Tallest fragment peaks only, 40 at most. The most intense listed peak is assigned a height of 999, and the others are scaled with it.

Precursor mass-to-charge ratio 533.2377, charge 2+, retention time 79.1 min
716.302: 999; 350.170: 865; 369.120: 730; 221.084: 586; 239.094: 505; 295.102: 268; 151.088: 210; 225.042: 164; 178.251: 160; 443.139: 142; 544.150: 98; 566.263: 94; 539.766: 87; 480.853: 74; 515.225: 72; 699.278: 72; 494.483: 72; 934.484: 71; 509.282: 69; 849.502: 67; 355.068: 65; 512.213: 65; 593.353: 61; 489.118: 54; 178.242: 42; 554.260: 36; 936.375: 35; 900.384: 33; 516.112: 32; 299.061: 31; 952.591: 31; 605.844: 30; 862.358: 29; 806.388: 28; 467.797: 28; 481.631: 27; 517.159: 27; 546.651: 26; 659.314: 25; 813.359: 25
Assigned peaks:
mz,ion
350.17,y_3
554.26,y_5
512.21,b_4
716.30,b_6
813.36,b_7
900.38,b_8
699.28,b_6-NH3
Likeliest peptide: YYGQGFPSF
Est. probability: 99%
Modifications: none
Monoisotopic mass: 1064.4603 Da
Error: +0.5 ppm
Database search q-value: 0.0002
Stretches of unproven order: Y1-Q4, G5-F6

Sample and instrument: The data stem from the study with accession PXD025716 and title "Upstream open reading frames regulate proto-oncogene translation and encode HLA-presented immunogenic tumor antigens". The analysed material came from Homo sapiens. No protease step here; the peptides were measured undigested. Acquired with CID fragmentation.